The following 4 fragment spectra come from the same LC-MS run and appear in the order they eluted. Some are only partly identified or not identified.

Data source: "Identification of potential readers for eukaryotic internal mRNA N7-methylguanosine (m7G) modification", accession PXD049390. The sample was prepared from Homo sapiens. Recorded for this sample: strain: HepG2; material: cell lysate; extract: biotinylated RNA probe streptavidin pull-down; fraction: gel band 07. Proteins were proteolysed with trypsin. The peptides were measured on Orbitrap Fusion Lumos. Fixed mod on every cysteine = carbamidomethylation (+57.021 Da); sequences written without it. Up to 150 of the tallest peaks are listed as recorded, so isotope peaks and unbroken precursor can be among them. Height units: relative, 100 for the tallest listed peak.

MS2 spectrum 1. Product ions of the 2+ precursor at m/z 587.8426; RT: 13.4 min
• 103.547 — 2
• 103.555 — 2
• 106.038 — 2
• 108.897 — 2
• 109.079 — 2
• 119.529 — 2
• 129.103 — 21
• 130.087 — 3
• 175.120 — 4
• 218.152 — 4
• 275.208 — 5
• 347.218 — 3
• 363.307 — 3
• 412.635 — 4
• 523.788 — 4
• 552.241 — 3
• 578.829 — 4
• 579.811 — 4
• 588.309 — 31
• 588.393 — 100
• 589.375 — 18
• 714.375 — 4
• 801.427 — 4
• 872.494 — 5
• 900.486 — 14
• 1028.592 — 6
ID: not identified

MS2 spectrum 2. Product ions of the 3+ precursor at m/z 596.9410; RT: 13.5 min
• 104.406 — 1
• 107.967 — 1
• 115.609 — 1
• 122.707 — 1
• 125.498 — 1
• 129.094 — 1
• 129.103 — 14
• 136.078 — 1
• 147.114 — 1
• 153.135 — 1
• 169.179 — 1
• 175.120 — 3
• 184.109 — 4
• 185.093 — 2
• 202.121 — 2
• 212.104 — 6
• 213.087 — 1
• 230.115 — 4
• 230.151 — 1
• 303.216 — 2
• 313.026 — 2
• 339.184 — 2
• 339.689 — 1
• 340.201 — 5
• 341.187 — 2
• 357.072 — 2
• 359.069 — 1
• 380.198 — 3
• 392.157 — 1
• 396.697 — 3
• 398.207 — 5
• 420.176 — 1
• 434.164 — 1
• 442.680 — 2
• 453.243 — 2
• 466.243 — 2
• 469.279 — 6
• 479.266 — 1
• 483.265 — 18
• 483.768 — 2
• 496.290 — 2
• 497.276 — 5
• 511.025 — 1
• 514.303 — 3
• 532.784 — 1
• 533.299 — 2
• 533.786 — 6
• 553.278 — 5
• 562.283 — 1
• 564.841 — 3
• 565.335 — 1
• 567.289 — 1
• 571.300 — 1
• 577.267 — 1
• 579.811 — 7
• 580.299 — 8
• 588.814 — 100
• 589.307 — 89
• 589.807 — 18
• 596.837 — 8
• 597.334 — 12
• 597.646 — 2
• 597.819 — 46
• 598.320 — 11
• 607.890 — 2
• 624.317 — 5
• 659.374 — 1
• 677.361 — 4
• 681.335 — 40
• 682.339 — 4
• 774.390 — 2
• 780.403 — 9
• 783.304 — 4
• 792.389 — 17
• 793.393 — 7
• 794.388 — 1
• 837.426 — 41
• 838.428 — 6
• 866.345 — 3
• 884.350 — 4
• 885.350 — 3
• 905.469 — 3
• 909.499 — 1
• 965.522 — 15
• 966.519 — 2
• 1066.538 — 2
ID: unidentified
A peptide near this m/z would explain some peaks: QTKGVGASGSFR, 2+, precursor 597.81. Ions: y1 175.120, b2 230.115, y4 466.243, y7 681.335, y8 780.403, y9 837.426, y10 965.522

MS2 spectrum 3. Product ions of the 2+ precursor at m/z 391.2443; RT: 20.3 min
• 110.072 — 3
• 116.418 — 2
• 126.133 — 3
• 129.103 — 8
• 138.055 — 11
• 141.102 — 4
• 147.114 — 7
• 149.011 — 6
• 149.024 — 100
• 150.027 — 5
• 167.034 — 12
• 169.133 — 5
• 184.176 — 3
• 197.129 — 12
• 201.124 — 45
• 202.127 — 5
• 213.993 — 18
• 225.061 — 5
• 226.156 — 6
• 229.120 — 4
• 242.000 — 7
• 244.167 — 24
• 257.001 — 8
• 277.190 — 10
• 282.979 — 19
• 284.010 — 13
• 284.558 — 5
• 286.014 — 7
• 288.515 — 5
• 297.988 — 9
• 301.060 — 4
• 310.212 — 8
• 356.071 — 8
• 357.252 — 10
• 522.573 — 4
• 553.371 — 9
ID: DIPVLPK
Posterior probability: 55%
Alternative assignments: none close
Annotation:
147.114,y1
244.167,y2
357.252,y3
553.371,y5
277.190,y5++
229.120,b2
129.103,y1-H2O
226.156,y2-H2O
201.124,a2
310.212,internal-IPV
202.127,a2 isotope

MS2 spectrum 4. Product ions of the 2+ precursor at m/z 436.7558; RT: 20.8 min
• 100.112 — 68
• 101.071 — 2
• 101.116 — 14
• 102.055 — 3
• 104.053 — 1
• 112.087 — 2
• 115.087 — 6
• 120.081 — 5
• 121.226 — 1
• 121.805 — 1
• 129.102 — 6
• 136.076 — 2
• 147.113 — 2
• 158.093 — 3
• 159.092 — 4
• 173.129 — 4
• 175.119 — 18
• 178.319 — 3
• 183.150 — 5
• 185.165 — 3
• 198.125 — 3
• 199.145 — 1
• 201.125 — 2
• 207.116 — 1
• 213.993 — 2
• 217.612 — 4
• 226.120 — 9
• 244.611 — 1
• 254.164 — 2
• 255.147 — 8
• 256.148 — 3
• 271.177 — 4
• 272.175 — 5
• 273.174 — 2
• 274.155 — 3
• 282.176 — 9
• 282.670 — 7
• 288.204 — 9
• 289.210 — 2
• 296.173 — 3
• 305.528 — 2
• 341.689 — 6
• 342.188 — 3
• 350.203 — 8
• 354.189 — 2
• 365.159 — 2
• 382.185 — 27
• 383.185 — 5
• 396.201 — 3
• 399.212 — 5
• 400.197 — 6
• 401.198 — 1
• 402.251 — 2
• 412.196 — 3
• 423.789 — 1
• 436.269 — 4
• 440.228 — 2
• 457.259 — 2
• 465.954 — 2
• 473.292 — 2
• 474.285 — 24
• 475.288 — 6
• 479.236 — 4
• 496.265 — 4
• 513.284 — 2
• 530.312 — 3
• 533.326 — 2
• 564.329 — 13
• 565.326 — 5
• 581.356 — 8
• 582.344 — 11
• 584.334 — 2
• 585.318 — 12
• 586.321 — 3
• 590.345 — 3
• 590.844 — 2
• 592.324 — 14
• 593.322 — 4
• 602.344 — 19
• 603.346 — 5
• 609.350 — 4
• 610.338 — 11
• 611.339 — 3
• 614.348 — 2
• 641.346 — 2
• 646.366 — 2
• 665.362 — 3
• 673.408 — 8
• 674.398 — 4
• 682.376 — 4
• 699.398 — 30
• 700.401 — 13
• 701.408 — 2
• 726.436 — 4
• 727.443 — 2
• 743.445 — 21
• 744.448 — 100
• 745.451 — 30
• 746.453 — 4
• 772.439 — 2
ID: unknown